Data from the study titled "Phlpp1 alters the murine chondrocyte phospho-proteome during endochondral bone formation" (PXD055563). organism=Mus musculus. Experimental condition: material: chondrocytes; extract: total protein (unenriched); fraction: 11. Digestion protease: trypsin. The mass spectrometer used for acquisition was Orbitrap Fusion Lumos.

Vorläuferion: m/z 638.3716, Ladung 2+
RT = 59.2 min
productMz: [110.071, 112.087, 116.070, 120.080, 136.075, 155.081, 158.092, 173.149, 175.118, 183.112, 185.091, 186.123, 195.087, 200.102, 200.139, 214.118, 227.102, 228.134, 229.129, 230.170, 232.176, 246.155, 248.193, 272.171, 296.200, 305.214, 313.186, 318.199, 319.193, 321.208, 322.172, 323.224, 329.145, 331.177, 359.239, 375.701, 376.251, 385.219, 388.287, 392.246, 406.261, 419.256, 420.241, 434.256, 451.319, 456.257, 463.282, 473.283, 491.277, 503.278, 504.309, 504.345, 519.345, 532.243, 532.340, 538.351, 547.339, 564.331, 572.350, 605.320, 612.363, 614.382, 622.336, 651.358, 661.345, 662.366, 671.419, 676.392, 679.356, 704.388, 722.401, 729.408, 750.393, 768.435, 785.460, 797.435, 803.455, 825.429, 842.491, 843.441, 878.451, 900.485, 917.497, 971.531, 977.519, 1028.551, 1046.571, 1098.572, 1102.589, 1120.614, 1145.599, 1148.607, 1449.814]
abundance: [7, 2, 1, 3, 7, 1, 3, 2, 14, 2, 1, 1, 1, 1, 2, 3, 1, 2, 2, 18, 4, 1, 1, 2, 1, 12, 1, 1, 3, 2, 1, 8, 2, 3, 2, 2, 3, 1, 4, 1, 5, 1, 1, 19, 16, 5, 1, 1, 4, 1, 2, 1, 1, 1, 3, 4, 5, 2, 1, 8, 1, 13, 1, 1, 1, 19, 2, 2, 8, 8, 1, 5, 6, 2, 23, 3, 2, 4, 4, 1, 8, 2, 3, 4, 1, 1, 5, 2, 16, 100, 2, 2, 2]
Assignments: 175.118 = y1 +R, 246.155 = y2 +A, 359.239 = y3 +I, 473.283 = y4 +N, 572.350 = y5 +V, 671.419 = y6 +V, 785.460 = y7 +N, 900.485 = y8 +D, 376.251 = b1 +(tmtpro)-A, 491.277 = b2 +D, 605.320 = b3 +N, 704.388 = b4 +V, 803.455 = b5 +V, 917.497 = b6 +N, 158.092 = y1-NH3, 229.129 = y2-NH3, 456.257 = y4-NH3, 768.435 = y7-NH3, 463.282 = a2, 676.392 = a4, 112.087 = imm R-NH3, 305.214 = cleaved tag
Hits:
1. (tmtpro)-ADNVVNIAR 99%
Modified residues: a TMTpro tag on the N-terminus
Molecular formula: C48[13C]7H95N15[15N]2O17
Calculated monoisotopic mass: 1274.7267 Da
Precursor mass error: +1.5 ppm
Share of listed intensity explained: 22%
Bond coverage: 8 of 8
Protein: MKIAA0225 protein (Nup205, Q6ZQG1)
Protein positions: 952-960
Precursor neutral mass: 1274.729 Da